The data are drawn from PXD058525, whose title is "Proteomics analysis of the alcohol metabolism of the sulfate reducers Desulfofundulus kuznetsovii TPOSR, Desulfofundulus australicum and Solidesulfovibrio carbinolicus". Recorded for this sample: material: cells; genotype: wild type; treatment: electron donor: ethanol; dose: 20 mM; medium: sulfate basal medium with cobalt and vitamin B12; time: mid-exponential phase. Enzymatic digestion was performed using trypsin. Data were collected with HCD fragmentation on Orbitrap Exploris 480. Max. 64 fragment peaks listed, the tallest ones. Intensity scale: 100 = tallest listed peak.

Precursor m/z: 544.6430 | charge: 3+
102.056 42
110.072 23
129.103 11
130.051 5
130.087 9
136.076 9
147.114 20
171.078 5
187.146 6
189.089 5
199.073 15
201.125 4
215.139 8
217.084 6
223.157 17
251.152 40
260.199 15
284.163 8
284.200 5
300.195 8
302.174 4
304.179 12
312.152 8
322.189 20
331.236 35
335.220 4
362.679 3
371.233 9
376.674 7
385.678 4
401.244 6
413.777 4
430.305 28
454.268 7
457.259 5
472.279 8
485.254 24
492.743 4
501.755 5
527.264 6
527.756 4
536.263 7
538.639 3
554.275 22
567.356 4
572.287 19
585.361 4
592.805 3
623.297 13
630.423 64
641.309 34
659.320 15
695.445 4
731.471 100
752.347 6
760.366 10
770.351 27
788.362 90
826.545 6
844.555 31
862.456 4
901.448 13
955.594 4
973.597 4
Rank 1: HLAYSSELTSLVALK, 99%
Modified residues: none; Elemental formula: C74H122N18O23; Calculated mass: 1630.8930 Da; Intensity explained: 91%; Bonds covered: 12 of 14; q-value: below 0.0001; Stretches of unproven order: H1-L2, S10-L11
Labelled peaks: Imm-E 102.056, Imm-H 110.072, y(1)-H2O 129.103, y(1)-NH3 130.087, Imm-Y 136.076, y(1) 147.114, internal TS-H2O 171.078, internal LT-CO 187.146, internal TS 189.089, internal SE-H2O 199.073, internal SL 201.125, internal LT 215.139, internal SE 217.084, a(2) 223.157, b(2) 251.152, y(2) 260.199, internal LTS-H2O 284.163, internal LVA 284.200, internal SLV 300.195, internal LTS 302.174, b(3)-H2O 304.179, b(3) 322.189, y(3) 331.236, internal SLVA 371.233, b(7)-H2O^2 385.678, internal TSLV 401.244, y(8)-H2O^2 413.777, y(4) 430.305, a(4) 457.259, b(4) 485.254, b(9)-H2O^2 492.743, b(9)^2 501.755, b(10)-H2O^2 536.263, prec-H2O^3 538.639, b(5)-H2O 554.275, b(5) 572.287, b(11)-H2O^2 592.805, y(6) 630.423, b(6)-H2O 641.309, b(6) 659.320, y(7) 731.471, a(7) 760.366, b(7)-H2O 770.351, b(7) 788.362, y(8)-H2O 826.545, y(8) 844.555, b(8) 901.448, y(9)-H2O 955.594, y(9) 973.597